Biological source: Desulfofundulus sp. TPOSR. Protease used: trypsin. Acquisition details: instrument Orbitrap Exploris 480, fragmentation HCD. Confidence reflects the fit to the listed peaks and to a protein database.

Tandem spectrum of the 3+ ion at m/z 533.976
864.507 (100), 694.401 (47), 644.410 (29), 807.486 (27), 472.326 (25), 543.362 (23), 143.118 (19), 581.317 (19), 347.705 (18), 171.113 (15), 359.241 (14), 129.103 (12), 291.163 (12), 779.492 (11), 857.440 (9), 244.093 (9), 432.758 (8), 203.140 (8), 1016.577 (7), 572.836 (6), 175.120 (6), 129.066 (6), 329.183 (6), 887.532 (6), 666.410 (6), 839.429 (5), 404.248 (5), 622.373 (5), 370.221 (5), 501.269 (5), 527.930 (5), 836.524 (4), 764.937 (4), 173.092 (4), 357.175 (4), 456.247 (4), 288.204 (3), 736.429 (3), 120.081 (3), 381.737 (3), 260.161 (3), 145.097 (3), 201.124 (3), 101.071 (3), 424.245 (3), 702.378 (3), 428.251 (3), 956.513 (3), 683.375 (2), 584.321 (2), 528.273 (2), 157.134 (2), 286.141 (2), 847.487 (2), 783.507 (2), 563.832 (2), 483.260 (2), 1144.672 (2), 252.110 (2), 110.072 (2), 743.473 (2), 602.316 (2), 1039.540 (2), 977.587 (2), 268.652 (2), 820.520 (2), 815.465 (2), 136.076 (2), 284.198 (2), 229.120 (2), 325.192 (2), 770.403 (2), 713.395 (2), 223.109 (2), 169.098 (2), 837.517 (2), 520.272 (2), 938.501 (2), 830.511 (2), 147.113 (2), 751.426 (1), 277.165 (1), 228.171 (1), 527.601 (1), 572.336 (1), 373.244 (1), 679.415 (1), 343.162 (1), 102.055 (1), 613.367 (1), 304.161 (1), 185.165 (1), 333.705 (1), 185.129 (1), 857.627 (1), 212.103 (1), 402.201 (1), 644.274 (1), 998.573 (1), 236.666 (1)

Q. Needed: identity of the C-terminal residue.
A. Arginine, symbol R.

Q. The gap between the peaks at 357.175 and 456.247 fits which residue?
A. The spacing comes out at 99.072. That corresponds to valine (V), residue mass 99.068.

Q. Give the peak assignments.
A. y1 (175.120), y2 (288.204), y3 (359.241), y4 (472.326), y4 2+ (236.666), y5 (543.362), y6 (644.410), y7 (743.473), y8 (830.511), y9 (887.532), y10 (1016.577), y11 (1144.672), y11 2+ (572.836), y12 2+ (622.373), y14 2+ (736.429), y15 2+ (764.937), b2 (129.066), b3 (244.093), b4 (357.175), b5 (456.247), b8 (770.403), b9 (857.440), b10 (956.513), y10-H2O (998.573), y11-H2O 2+ (563.832), y12-H2O 2+ (613.367), b9-H2O (839.429), b10-H2O (938.501), b11-H2O (1039.540), b11-H2O 2+ (520.272), a2 (101.071), a4 (329.183), a5 (428.251), int(GDI) (286.141), int(KEGS) (402.201), imm E (102.055)

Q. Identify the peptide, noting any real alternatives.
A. {"AGDIVKEGSVTALALR": "99%"}